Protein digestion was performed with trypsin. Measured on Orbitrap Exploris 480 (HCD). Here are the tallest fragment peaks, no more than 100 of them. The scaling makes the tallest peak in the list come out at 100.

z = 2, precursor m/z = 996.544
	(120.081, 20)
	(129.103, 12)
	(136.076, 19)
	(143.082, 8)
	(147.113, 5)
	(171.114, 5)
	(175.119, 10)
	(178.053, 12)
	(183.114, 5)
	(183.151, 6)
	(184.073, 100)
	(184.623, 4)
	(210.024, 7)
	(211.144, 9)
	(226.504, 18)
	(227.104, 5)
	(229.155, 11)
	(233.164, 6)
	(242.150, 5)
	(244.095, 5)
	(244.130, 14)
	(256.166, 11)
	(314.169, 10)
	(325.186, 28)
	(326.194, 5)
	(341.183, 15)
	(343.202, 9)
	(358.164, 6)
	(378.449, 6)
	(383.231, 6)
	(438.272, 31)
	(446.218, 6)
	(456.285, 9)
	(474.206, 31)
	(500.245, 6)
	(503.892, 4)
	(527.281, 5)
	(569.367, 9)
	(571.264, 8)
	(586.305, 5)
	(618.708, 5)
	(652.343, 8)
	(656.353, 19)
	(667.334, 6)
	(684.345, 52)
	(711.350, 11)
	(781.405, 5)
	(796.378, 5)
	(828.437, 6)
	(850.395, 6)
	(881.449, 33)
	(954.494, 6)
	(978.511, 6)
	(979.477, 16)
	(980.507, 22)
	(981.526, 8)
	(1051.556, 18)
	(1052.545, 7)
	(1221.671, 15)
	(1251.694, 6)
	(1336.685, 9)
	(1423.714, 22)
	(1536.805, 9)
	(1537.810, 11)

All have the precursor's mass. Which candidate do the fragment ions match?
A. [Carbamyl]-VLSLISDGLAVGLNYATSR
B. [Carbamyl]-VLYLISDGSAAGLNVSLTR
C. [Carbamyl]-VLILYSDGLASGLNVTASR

[Carbamyl]-VLSLISDGLAVGLNYATSR, choice A.

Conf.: good
Assignments: 136.076 imm(Y) | 143.082 b1+ | 175.119 y1+ | 242.150 int. GLA | 256.166 b2+ | 325.186 b3-H2O+ | 343.202 b3+ | 438.272 b4-H2O+ | 456.285 b4+ | 569.367 b5+ | 711.350 y6+ | 828.437 b8+ | 881.449 y8+ | 980.507 y9+ | 1051.556 y10+ | 1221.671 y12+ | 1336.685 y13+ | 1423.714 y14+ | 1536.805 y15+ | 1537.810 y15+ 13C